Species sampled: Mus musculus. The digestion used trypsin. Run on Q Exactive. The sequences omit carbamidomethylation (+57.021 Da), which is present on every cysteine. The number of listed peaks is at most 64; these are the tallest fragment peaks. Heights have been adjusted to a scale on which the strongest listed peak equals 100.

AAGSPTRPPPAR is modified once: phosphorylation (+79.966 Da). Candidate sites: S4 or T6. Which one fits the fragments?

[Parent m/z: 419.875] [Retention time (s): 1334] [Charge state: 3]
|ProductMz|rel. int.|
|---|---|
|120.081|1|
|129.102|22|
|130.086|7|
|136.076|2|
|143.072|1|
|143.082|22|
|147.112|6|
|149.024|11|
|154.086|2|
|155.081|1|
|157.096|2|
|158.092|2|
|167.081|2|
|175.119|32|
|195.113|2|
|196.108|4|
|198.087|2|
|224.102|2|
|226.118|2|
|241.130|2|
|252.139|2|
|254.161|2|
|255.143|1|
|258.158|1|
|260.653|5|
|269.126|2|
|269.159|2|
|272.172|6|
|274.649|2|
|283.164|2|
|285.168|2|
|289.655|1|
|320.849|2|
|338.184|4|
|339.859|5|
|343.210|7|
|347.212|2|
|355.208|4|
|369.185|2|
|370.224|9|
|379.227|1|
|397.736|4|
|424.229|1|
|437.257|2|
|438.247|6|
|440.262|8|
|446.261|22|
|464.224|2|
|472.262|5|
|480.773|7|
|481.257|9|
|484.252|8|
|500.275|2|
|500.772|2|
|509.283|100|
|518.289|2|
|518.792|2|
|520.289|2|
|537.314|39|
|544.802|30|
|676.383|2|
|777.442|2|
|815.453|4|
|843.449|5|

Modification at S4 explains y7++ at 397.736 and y8++ at 446.261; modification at T6 does not. The modification lies on S4, hence AAGS(+79.97)PTRPPPAR.

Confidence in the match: 0.95
Fragment ions: 143.08 is b2, 158.09 is y1-NH3, 175.12 is y1, 195.11 is internal PP, 254.16 is internal RP, 258.16 is internal TR, 269.13 is b4-H3PO4, 269.16 is y5++, 343.21 is y3, 347.21 is y6++, 355.21 is internal PTR, 397.74 is y7++, 437.26 is y8-H2O++, 440.26 is y4, 446.26 is y8++, 480.77 is y9-H3PO4++, 509.28 is y10-H3PO4++, 520.29 is y5-NH3, 537.31 is y5, 544.80 is y11-H3PO4++, 676.38 is y6-NH3, 777.44 is y7-NH3